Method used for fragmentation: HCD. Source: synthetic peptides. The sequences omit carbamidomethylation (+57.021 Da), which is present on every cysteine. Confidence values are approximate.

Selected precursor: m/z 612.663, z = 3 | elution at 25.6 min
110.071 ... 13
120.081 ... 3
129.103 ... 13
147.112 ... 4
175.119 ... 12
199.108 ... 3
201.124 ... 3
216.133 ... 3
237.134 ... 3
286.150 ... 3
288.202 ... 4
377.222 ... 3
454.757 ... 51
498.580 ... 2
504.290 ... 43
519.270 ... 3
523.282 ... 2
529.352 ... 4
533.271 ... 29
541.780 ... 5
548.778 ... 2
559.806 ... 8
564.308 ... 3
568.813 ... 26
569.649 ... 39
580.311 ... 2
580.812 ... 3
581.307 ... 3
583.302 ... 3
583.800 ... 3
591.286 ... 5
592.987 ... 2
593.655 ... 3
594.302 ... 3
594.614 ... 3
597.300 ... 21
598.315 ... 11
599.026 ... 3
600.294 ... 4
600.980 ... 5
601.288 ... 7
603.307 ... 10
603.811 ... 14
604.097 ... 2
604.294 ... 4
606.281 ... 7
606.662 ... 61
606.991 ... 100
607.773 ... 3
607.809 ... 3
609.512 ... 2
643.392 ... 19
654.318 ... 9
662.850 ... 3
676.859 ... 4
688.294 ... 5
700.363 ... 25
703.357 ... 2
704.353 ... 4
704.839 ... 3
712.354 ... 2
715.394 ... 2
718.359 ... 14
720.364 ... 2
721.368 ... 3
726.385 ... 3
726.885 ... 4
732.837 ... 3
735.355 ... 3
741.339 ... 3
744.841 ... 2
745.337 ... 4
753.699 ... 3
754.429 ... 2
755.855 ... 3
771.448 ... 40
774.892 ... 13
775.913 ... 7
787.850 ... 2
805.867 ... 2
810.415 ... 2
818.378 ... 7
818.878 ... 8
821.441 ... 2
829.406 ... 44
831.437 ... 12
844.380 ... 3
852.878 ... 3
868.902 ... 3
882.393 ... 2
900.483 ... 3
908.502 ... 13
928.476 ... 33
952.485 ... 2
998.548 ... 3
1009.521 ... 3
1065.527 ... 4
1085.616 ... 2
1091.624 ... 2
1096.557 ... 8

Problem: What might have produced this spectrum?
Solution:
1. ERVVTDEVHQNQILR (confidence 99%)

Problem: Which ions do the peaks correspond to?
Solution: 110.071 -> imm H; 175.119 -> y1; 201.124 -> int(VT); 237.134 -> int(VH); 286.150 -> b2; 288.202 -> y2; 454.757 -> y7(2+); 504.290 -> y8(2+); 529.352 -> y4; 533.271 -> b9(2+); 559.806 -> y9-H2O(2+); 568.813 -> y9(2+); 569.649 -> y14(3+); 597.300 -> b10(2+); 606.662 -> parent-H2O(3+); 606.991 -> parent-NH3(3+); 643.392 -> y5; 654.318 -> b11(2+); 676.859 -> y11(2+); 700.363 -> b6; 718.359 -> b12(2+); 726.385 -> y12(2+); 726.885 -> y12(2+) isotope; 754.429 -> y6-NH3; 771.448 -> y6; 774.892 -> b13(2+); 775.913 -> y13(2+); 829.406 -> b7; 831.437 -> b14(2+); 900.483 -> a8; 908.502 -> y7; 928.476 -> b8; 1065.527 -> b9